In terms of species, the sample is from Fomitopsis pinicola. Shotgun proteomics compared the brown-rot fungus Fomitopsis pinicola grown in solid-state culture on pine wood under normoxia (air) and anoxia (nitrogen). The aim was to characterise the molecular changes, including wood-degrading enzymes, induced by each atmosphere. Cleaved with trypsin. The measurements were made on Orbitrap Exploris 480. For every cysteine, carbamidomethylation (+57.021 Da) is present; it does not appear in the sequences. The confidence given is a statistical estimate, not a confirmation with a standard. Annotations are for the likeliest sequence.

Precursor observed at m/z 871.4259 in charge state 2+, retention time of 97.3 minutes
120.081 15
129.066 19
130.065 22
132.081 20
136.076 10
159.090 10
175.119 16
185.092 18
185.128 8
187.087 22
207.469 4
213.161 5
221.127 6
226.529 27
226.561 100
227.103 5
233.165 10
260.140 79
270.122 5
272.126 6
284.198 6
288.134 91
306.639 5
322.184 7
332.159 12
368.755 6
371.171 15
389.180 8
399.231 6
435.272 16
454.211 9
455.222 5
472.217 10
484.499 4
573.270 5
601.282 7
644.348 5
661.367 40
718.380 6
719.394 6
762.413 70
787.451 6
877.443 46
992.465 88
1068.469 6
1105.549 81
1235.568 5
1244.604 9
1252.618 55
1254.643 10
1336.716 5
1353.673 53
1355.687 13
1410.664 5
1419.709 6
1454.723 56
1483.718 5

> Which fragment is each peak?
120.081: imm F | 159.090: imm W | 175.119: y1 | 227.103: internal PE | 260.140: a2 | 270.122: b2-H2O | 288.134: b2 | 322.184: y2 | 371.171: b3-H2O | 389.180: b3 | 435.272: y3 | 472.217: b4-H2O | 644.348: y5-NH3 | 661.367: y5 | 762.413: y6 | 877.443: y7 | 992.465: y8 | 1105.549: y9 | 1252.618: y10 | 1353.673: y11 | 1454.723: y12

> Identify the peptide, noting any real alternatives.
TWTTFIDDTPELFR
Assignment confidence: firm

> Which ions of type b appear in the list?
b2 and b3.

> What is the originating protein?
Pyruvate carboxylase (FOMPIDRAFT_1023509, S8FHS0, Fomitopsis schrenkii), residues 487 to 500.

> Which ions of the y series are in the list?
y1, y2, y3, y5, y6, y7, y8, y9, y10, y11 and y12.